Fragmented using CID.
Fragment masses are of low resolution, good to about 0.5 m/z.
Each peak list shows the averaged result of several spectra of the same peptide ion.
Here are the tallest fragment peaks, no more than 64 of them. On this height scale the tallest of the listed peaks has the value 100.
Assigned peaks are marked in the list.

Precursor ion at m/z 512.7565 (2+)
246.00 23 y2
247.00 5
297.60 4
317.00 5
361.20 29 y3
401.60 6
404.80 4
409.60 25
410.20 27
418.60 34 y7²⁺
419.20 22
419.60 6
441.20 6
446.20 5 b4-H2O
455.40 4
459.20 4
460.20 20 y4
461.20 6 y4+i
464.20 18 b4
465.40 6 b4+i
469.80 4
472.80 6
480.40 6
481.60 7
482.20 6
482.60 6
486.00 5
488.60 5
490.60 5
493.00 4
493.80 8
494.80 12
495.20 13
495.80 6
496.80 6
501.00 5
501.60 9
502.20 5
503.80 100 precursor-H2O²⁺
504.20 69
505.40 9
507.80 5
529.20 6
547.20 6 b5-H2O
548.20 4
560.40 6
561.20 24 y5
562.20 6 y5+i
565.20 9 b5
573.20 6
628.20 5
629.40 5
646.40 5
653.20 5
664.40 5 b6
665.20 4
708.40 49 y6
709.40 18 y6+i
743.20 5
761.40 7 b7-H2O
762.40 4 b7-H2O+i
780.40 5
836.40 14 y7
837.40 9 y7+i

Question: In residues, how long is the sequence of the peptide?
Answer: Length: 9 residues.

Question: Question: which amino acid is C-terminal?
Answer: Arginine, written R.

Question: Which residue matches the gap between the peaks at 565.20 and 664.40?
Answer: Spacing 99.20 -> valine (V), residue mass 99.07.

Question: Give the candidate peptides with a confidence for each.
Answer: {"STQFTVDAR": "99%"}

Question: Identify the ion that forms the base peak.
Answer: mz=503.80; ion=precursor-H2O²⁺; description=the whole peptide after loss of water

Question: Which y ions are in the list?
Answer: y2, y3, y4, y5, y6 and y7.

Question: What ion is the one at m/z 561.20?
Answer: The peak at m/z 561.20 belongs to y5, i.e. the last 5 residues (TVDAR), charge 1+.

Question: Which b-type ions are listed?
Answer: b4, b5 and b6.